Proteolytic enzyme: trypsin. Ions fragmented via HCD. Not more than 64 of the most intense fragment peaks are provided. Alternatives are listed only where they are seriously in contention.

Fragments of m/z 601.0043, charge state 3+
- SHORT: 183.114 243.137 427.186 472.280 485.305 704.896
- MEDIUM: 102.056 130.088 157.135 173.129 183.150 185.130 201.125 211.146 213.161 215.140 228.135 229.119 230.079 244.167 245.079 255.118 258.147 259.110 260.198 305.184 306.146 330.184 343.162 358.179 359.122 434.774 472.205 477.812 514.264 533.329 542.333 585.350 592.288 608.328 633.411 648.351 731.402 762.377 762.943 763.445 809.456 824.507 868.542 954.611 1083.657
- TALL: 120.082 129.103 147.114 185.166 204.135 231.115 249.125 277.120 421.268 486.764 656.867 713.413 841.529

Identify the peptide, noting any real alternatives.
EFVLNDELPGRIITGK [almost certain]

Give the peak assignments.
102.056 a1
120.082 imm. F
129.103 y1-H2O
130.088 y1-NH3
147.114 y1
183.150 int(LP-CO)
185.166 int(VL-CO)
201.125 y4-NH3^2
204.135 y2
211.146 int(LP)
213.161 int(VL)
215.140 int(IT)
228.135 int(LN)
230.079 int(ND)
243.137 int(EL)
245.079 int(DE)
249.125 a2
259.110 b2-H2O
277.120 b2
305.184 y3
343.162 int(LND)
358.179 b3-H2O
359.122 int(NDE)
421.268 y8^2
472.205 int(LNDE)
477.812 y9^2
533.329 y10-H2O^2
542.333 y10^2
648.351 y12-NH3^2
656.867 y12^2
704.896 y13-NH3^2
713.413 y13^2
762.943 y14^2
763.445 y14^2 iso1
824.507 y8-NH3
841.529 y8
954.611 y9
1083.657 y10